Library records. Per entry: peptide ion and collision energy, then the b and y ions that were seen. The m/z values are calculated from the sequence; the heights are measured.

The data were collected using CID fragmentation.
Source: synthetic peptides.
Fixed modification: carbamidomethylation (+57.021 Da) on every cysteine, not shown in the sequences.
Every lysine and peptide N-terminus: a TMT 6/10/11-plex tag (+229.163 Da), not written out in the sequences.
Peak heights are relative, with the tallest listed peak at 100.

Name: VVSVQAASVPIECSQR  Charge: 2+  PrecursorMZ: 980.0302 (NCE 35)
329.239 [14] (b(1))
390.210 [1] (y(3))
428.307 [17] (b(2))
515.339 [21] (b(3))
550.240 [14] (y(4))
614.407 [18] (b(4))
679.283 [6] (y(5))
742.466 [33] (b(5))
792.367 [2] (y(6))
813.503 [32] (b(6))
884.540 [37] (b(7))
889.420 [100] (y(7))
988.488 [12] (y(8))
1070.641 [12] (b(9))
1075.520 [31] (y(9))
1146.557 [31] (y(10))
1217.594 [30] (y(11))
1280.778 [3] (b(11))
1345.653 [31] (y(12))
1409.820 [4] (b(12))
1444.721 [12] (y(13))
1531.753 [28] (y(14))
1569.851 [1] (b(13))
1630.822 [25] (y(15))
1784.941 [3] (b(15))

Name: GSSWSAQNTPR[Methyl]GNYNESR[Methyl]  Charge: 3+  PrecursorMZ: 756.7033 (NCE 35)
276.167 [16] (y(2))
287.192 [2] (b(1))
374.224 [2] (b(2))
461.256 [3] (b(3))
519.252 [2] (y(4))
560.778 [7] (y(9)^2+)
611.302 [2] (y(10)^2+)
647.335 [7] (b(4))
668.324 [3] (y(11)^2+)
682.315 [3] (y(5))
708.365 [9] (b(11)^2+)
732.353 [10] (y(12)^2+)
736.876 [8] (b(12)^2+)
767.871 [2] (y(13)^2+)
793.897 [4] (b(13)^2+)
796.358 [3] (y(6))
805.404 [7] (b(6))
811.388 [2] (y(14)^2+)
853.380 [13] (y(7))
875.429 [6] (b(14)^2+)
904.427 [4] (y(15)^2+)
932.450 [12] (b(15)^2+)
933.463 [11] (b(7))
947.943 [6] (y(16)^2+)
991.459 [5] (y(17)^2+)
996.972 [100] (b(16)^2+)
1023.497 [2] (y(8))
1040.488 [14] (b(17)^2+)
1047.506 [16] (b(8))
1120.549 [2] (y(9))
1148.553 [7] (b(9))

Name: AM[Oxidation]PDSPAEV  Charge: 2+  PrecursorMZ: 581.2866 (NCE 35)
247.129 [6] (y(2))
301.207 [9] (b(1))
415.219 [51] (y(4))
448.243 [40] (b(2))
502.251 [17] (y(5))
545.295 [9] (b(3))
660.322 [11] (b(4))
714.330 [17] (y(7))
747.354 [100] (b(5))
915.444 [29] (b(7))
1044.487 [11] (b(8))

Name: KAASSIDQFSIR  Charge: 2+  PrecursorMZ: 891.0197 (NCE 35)
375.235 [1] (y(3))
508.829 [1] (b(6)^2+)
522.303 [2] (y(4))
566.342 [20] (b(7)^2+)
587.428 [20] (b(1))
630.372 [19] (b(8)^2+)
650.362 [93] (y(5))
658.465 [9] (b(2))
703.906 [10] (b(9)^2+)
729.502 [9] (b(3))
747.422 [16] (b(10)^2+)
765.389 [4] (y(6))
803.964 [3] (b(11)^2+)
816.534 [5] (b(4))
878.473 [1] (y(7))
903.566 [3] (b(5))
965.505 [4] (y(8))
1016.650 [6] (b(6))
1052.537 [5] (y(9))
1123.574 [7] (y(10))
1131.677 [100] (b(7))
1194.611 [18] (y(11))
1259.736 [5] (b(8))
1406.804 [1] (b(9))
1493.836 [3] (b(10))
1606.921 [6] (b(11))

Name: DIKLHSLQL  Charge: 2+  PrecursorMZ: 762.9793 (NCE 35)
345.197 [12] (b(1))
458.281 [3] (b(2))
464.815 [7] (b(4)^2+)
533.345 [54] (b(5)^2+)
534.342 [1] (y(7)^2+)
576.861 [47] (b(6)^2+)
590.884 [3] (y(8)^2+)
597.336 [8] (y(5))
633.403 [44] (b(7)^2+)
697.432 [100] (b(8)^2+)
710.420 [4] (y(6))
815.539 [14] (b(3))
928.623 [15] (b(4))
1065.682 [6] (b(5))
1067.677 [6] (y(7))
1152.714 [2] (b(6))
1180.761 [11] (y(8))
1265.798 [2] (b(7))